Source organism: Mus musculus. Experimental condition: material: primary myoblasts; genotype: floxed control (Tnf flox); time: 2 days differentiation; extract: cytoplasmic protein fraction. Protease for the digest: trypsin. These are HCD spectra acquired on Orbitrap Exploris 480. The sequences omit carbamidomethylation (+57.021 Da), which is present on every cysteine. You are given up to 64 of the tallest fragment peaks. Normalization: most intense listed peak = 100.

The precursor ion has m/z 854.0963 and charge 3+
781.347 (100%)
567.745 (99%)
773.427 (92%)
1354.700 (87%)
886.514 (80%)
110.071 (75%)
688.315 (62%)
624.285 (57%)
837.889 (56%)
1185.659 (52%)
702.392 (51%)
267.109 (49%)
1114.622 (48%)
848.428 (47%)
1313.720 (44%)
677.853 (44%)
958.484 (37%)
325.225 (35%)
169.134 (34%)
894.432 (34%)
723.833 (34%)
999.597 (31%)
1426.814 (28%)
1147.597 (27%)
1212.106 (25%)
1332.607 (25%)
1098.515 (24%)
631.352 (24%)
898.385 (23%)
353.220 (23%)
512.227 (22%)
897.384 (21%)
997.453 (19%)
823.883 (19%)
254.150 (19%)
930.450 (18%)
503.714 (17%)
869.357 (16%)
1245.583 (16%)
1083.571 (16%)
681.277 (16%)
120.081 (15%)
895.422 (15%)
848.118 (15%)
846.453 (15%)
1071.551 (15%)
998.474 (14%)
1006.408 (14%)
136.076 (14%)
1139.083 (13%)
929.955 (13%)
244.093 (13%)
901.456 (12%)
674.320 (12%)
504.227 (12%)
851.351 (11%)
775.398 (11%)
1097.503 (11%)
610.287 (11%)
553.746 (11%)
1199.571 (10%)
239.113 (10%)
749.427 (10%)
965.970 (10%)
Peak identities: {"y5": 631.35, "y6": 702.39, "y7": 773.43, "y8": 886.51, "y9": 999.60, "y10": 1114.62, "y11": 1185.66, "y12": 1313.72, "y13": 1426.81, "y15^2": 846.45, "y21^2": 1147.60, "y22^2": 1212.11, "b2": 267.11, "b6": 681.28, "b8": 869.36, "b9": 1006.41, "b9^2": 503.71, "b10^2": 567.75, "b11^2": 624.29, "b12^2": 688.32, "b13^2": 723.83, "b14^2": 781.35, "b15^2": 837.89, "b16^2": 894.43, "b17^2": 929.96, "y21-NH3^2": 1139.08, "b8-H2O": 851.35, "a2": 239.11, "prec-NH3^3": 848.43, "H immonium": 110.07, "b17^2 isotope": 930.45}
Best hit: HEEGLDTSHQLQADILAATQNLR (0.99)
Theoretical neutral mass: 2559.2677 Da
Error: -0.3 ppm
Bonds covered: 14 of 22
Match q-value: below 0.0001
Precursor neutral mass: 2559.267 Da
Order not shown by the fragments: E3-D6, T7-S8, T19-R23
Likely also present: VGPVPWLGPQTDEAIK (2+), giving b3 254.15, b4 353.22, y8 901.46, y9 958.48, y12 1354.70